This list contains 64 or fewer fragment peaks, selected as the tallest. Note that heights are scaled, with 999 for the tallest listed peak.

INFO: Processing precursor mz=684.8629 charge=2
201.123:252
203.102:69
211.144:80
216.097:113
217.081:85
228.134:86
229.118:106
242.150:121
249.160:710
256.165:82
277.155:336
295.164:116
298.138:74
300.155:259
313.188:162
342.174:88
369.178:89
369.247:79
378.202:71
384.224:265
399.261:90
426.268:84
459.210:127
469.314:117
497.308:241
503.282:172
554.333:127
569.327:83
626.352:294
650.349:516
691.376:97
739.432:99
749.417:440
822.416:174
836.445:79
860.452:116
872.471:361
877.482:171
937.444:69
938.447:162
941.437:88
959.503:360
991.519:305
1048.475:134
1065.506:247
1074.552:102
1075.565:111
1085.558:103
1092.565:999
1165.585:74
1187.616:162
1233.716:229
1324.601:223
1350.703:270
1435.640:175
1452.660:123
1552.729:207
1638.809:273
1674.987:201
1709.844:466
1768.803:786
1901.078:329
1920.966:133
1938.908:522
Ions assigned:
* 503.282 = y4
* 650.349 = y5 +F
* 749.417 = y6 +V
* 877.482 = y7 +Q
* 991.519 = y8 +N
* 1092.565 = y9 +T
* 277.155 = b2 +YL
* 378.202 = b3 +T
* 860.452 = y7-NH3
* 1074.552 = y9-H2O
* 249.160 = a2
* 342.174 = internal NQV
* 1075.565 = y9-H2O isotope
Peptide: YLTNQVFDQLK
Estimated confidence: 0.99
Runners-up: none
Mods: none | Formula: C63H97N15O19 | Calculated mass: 1367.7085 Da | Error: +2.0 ppm | Share of listed intensity explained: 31% | Backbone bonds with an ion: 6 of 10 | Residues whose order the peaks leave open: Y1-L2, D8-K11

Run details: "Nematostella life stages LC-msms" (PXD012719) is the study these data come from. The material is from Nematostella vectensis. Protein cleavage by trypsin. MS instrument: Q Exactive. Note that fragments of known charge are reported as if singly charged.